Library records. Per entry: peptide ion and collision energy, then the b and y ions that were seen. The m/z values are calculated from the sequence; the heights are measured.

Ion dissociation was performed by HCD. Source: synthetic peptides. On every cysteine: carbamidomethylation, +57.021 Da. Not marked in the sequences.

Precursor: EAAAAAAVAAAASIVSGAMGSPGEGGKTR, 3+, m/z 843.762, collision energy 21
175.1190 7 y1
201.0870 11 b2
272.1241 19 b3
343.1612 16 b4
414.1983 22 b5
485.2354 20 b6
556.2725 22 b7
655.3409 21 b8
695.8408 6 y15++
704.3686 8 y7
726.3781 20 b9
795.8989 17 y17++
797.4152 11 b10
801.4213 4 y8
831.4174 33 y18++
866.9360 39 y19++
868.4523 9 b11
902.4545 60 y20++
937.9731 94 y21++
939.4894 18 b12
945.4749 5 y10
987.5073 93 y22++
1023.0258 86 y23++
1026.5215 5 b13
1058.5444 100 y24++
1094.0630 50 y25++
1129.5815 29 y26++
1165.1001 18 y27++

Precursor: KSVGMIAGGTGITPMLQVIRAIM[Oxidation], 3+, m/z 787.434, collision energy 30
166.0532 100 y1
216.1343 2 b2
279.1373 18 y2
315.2027 2 b3
350.1744 5 y3
480.2526 5 b11++
503.2646 8 b5
506.2755 29 y4
536.7946 6 b12++
545.8092 2 y9++
587.3184 48 b13++
594.3356 86 y10++
616.3487 13 b6
619.3596 49 y5
635.8448 17 b14++
644.8594 19 y11++
687.3858 15 b7
701.3651 7 b15++
718.4280 40 y6
744.4073 4 b8
757.9071 4 b16++
801.4287 7 b9
821.9364 3 b17++
846.4866 51 y7
871.4706 4 b18++
902.4764 7 b10
1006.0632 9 b20++
1041.5818 19 b21++
1072.5819 32 b12
1090.6111 10 y9
1098.1238 23 b22++
1173.6296 44 b13
1187.6639 51 y10
1288.7115 7 y11

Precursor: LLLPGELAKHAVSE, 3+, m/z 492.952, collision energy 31
148.0604 6 y1
227.1754 53 b2
235.0925 22 y2
334.1609 2 y3
340.2595 3 b3
492.2614 1 y9++
520.7722 6 y10++
542.2569 6 y5
569.2986 100 y11++
625.8406 40 y12++
670.3519 4 y6
682.3826 3 y13++
741.3890 6 y7
854.4730 4 y8
983.5156 1 y9
1040.5371 6 y10
1137.5898 3 y11

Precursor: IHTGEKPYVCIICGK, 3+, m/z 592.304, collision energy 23
204.1343 2 y2
251.1503 52 b2
352.1979 7 b3
364.1649 4 y3
375.6855 1 y6++
463.7402 3 b8++
477.2490 4 y4
513.2744 6 b9++
538.2620 2 b5
555.2777 33 y9++
590.3331 3 y5
593.2897 100 b10++
619.3252 3 y10++
649.8317 3 b11++
666.3569 2 b6
706.3738 1 b12++
712.3572 15 y12++
750.3637 9 y6
762.8811 98 y13++
831.4105 1 y14++
849.4321 3 y7
1109.5482 5 y9

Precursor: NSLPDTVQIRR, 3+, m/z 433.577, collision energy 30
175.1190 6 y1
202.0822 8 b2
315.1663 5 b3
386.7430 35 y6++
444.2565 10 y7++
492.7829 100 y8++
549.3250 14 y9++
572.3627 1 y4
592.8409 9 y10++

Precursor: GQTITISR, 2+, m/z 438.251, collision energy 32
175.1190 10 y1
186.0873 34 b2
262.1510 13 y2
287.1350 11 b3
375.2350 18 y3
476.2827 100 y4
589.3668 44 y5
690.4145 93 y6

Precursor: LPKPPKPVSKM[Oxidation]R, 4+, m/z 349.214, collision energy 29
175.1190 2 y1
245.1390 2 y6+++
322.1544 1 y2
352.5392 13 y9+++
367.2049 14 y6++
395.2375 4 y10+++
427.5884 15 y11+++
431.2524 4 y7++
450.2493 1 y3
479.7787 10 y8++
528.3051 100 y9++
537.2814 5 y4
592.3526 3 y10++
636.3497 1 y5
733.4025 7 y6
958.5502 1 y8

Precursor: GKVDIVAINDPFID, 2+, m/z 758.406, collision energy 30
134.0448 6 y1
186.1237 17 b2
247.1288 80 y2
285.1921 12 b3
342.2080 5 b7++
394.1973 7 y3
400.2191 22 b4
491.2500 83 y4
513.3031 57 b5
561.8113 13 b11++
606.2770 16 y5
612.3715 64 b6
635.3455 7 b12++
683.4086 49 b7
720.3199 5 y6
796.4927 54 b8
833.4039 4 y7
904.4411 8 y8
910.5356 19 b9
1025.5626 80 b10
1122.6154 8 b11
1269.6837 100 b12

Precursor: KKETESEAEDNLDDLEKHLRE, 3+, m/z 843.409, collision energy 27
129.1022 100 b2++
148.0604 14 y1
257.1972 14 b2
417.2456 29 y3
462.7667 14 y7++
520.2802 29 y8++
554.3045 57 y4
574.2593 14 b10++
682.3995 29 y5
691.3572 29 y11++
802.8497 29 b14++
811.4421 29 y6
832.4047 14 b7
848.9105 29 y14++
956.9478 43 y16++
1021.4691 14 y17++
1039.5531 29 y8
1071.9929 43 y18++
1136.5142 57 y19++
1154.5801 29 y9
1200.5616 14 y20++

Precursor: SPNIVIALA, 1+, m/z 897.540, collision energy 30
185.0921 12 b2
203.1390 5 y2
299.1350 35 b3
412.2191 100 b4
511.2875 89 b5
624.3715 31 b6
695.4086 33 b7
808.4927 9 b8

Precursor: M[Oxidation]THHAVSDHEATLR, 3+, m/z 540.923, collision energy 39
175.1190 34 y1
249.0903 8 b2
262.1077 3 b4++
288.2030 6 y2
297.6263 5 b5++
347.1605 2 b6++
363.6983 48 y6++
386.1493 11 b3
389.2507 18 y3
421.2118 8 y7++
448.1900 8 b8++
460.2878 98 y4
464.7278 24 y8++
514.2620 13 y9++
516.7194 8 b9++
523.2082 13 b4
549.7805 24 y10++
581.2407 5 b10++
589.3304 100 y5
594.2453 13 b5
616.7593 3 b11++
618.3100 47 y11++
686.8395 6 y12++
693.3137 8 b6
726.3893 32 y6
841.4163 8 y7
895.3727 19 b8
928.4483 27 y8
1027.5167 19 y9
1098.5538 18 y10
1235.6127 3 y11

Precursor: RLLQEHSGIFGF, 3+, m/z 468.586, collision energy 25
166.0863 80 y1
223.1077 48 y2
370.1761 7 y3
389.2219 7 b6++
432.7379 10 b7++
461.2487 82 b8++
517.7907 100 b9++
591.3250 44 b10++
619.8356 91 b11++
640.3777 3 b5
777.4366 5 b6
921.4901 4 b8
1034.5741 3 b9

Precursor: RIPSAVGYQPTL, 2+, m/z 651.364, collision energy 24
132.1019 4 y1
233.1496 7 y2
270.1924 13 b2
330.2024 100 y3
341.2057 2 b7++
422.7374 7 b8++
458.2609 5 y4
486.7667 7 b9++
525.3143 4 b5
535.2931 5 b10++
585.8170 7 b11++
624.3828 13 b6
678.3457 1 y6
681.4042 8 b7
777.4141 1 y7
844.4676 10 b8
972.5261 72 b9
1032.5360 5 y10
1170.6266 2 b11

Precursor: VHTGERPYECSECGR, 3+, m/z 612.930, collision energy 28
237.1346 38 b2
338.1823 4 b3
392.1711 2 y3
657.2717 2 y10++
750.3037 19 y12++
768.2763 2 y6
800.8276 100 y13++
869.3571 2 y14++
1157.4351 1 y9